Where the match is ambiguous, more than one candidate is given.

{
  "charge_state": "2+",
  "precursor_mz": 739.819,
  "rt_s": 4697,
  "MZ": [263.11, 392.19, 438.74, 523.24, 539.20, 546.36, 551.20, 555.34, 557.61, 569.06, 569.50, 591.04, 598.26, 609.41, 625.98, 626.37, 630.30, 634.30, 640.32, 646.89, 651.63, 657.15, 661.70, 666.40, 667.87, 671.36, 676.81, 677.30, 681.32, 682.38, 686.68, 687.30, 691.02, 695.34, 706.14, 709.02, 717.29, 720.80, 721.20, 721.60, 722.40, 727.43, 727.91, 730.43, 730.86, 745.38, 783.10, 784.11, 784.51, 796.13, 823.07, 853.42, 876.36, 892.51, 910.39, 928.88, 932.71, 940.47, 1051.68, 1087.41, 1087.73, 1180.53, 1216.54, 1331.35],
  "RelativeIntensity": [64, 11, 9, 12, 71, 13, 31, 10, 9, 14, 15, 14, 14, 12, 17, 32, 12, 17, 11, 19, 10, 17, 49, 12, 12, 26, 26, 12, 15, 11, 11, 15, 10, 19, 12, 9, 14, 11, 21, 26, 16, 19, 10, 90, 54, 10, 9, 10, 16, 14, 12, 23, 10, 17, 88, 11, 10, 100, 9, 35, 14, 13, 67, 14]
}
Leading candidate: [+27.9949]-QPDSLGGTRFEDE
How sure: 0.90
Also possible: -
Elemental formula: C61H91N17O26 | Theoretical neutral mass: 1477.6321 Da | Cleavages seen: 7 of 12 | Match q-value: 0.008 | Species: Prymnesium parvum | Measured neutral mass: 1477.623 Da
Fragment annotation: y(2) at 263.11; y(3) at 392.19; y(4) at 539.20; y(5) at 695.34; y(7) at 853.42; y(8) at 910.39; y(12)^2 at 661.70; b(6) at 626.37; b(8) at 784.51; b(9) at 940.47; b(10) at 1087.41; b(11) at 1216.54; y(5)-H2O at 677.30; b(5)-H2O at 551.20; a(6) at 598.26; precursor-H2O^2 at 730.43

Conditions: Sample species: Prymnesium parvum. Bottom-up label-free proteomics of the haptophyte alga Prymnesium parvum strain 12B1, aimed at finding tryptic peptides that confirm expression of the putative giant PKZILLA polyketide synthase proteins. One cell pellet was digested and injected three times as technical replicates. Experimental condition: strain: 12B1; material: lyophilized cell pellet; extract: tryptic peptides (urea/SDS lysate). The proteins were cleaved with trypsin. The fragmentation method was CID, and the measurements were made on Orbitrap Fusion. Low-resolution MS/MS; allow 0.5 m/z on fragment masses.